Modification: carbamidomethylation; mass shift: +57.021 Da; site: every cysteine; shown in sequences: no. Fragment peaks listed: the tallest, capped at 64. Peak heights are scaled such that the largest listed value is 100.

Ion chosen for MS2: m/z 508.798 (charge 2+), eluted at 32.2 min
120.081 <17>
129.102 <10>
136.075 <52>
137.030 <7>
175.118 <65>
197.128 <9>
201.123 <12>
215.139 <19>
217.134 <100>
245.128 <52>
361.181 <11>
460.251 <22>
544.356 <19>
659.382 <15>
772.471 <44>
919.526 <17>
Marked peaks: 175.118 = y(1) | 544.356 = y(4) | 659.382 = y(5) | 772.471 = y(6) | 919.526 = y(7) | 245.128 = b(2) | 217.134 = a(2) | 120.081 = Imm-F
Best hit: PFLDIQKR (0.99)
Intensity explained: 70%
Protein: NADH dehydrogenase [ubiquinone] iron-sulfur protein 5 (NDUFS5, O43920)
Organism: Homo sapiens
Residues whose order the peaks leave open: I5-K7

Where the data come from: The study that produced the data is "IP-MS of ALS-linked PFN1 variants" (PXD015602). Species of origin: Homo sapiens. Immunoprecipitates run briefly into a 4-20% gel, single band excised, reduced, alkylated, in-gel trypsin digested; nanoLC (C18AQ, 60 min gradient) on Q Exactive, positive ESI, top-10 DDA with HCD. The protease here was trypsin. Acquisition: HCD on Q Exactive.